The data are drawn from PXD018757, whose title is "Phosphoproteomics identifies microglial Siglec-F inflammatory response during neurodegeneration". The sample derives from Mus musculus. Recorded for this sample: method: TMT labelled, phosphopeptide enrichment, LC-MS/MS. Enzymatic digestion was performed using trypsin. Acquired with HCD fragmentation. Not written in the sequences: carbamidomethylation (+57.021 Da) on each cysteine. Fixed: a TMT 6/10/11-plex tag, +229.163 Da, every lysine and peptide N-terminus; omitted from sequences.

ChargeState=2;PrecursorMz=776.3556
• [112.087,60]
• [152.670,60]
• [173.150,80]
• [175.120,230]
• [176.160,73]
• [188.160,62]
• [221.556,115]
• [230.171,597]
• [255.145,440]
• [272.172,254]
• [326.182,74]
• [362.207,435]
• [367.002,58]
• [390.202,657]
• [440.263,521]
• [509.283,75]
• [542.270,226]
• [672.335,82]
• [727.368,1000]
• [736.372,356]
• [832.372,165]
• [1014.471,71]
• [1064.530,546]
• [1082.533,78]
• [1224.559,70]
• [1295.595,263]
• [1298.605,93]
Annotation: 175.120: y1 +R, 272.172: y2 +P, 440.263: y4 +PA, 390.202: b1 +C, 672.335: b4 +PGQ, 832.372: b5 +C, 255.145: y2-NH3, 326.182: y3-NH3, 509.283: y5-H3PO4, 1064.530: y10-H3PO4, 1014.471: b7-H3PO4, 362.207: a1, 727.368: p-H3PO4++, 112.087: R-NH3 immonium, 230.171: tag ion
First choice: CPGQCLS[+79.9663]PAPR - 0.99
Molecular formula: C58[13C]4H104N18[15N]O21PS2 | Calculated monoisotopic mass: 1550.6938 Da | Mass error: +1.8 ppm | Cleavages seen: 6 of 10 | Protein: C-Jun-amino-terminal kinase-interacting protein 2 (Mapk8ip2, Q9ERE9) | Precursor neutral mass: 1550.697 Da